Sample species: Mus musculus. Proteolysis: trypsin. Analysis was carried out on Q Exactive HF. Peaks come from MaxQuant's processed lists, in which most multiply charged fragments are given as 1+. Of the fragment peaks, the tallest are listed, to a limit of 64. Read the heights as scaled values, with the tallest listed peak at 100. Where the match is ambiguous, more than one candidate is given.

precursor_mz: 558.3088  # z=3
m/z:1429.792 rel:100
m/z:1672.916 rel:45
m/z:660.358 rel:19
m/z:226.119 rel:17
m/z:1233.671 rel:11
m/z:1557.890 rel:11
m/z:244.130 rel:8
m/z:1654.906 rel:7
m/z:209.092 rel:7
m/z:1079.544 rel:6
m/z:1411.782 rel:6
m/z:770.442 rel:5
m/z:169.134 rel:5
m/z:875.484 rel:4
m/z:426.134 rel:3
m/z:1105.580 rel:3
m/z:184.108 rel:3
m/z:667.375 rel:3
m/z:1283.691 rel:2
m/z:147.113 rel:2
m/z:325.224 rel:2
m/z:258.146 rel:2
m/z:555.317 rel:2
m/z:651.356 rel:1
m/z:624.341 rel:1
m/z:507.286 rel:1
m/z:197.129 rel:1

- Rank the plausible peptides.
  DKPVKTESKPSVTEK, confident, 99%

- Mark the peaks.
  1429.792 = y13 | 1672.916 = p | 660.358 = y6 | 226.119 = b2-H2O | 1233.671 = y11 | 1557.890 = y14 | 244.130 = b2 | 1411.782 = y13-H2O | 770.442 = y7-H2O | 169.134 = internal PV-CO | 875.484 = y8 | 1105.580 = y10 | 147.113 = y1 | 325.224 = internal KPV | 258.146 = y2-H2O | 555.317 = internal PVKTE | 507.286 = b9++ | 197.129 = internal PV

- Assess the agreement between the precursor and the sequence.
  The calculated m/z is 558.3087, so the error is +0.2 ppm.

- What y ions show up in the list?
  y1, y6, y8, y10, y11, y13 and y14.

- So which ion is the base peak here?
  mz=1429.792; ion=y13; description=the last 13 residues (PVKTESKPSVTEK), charge 1+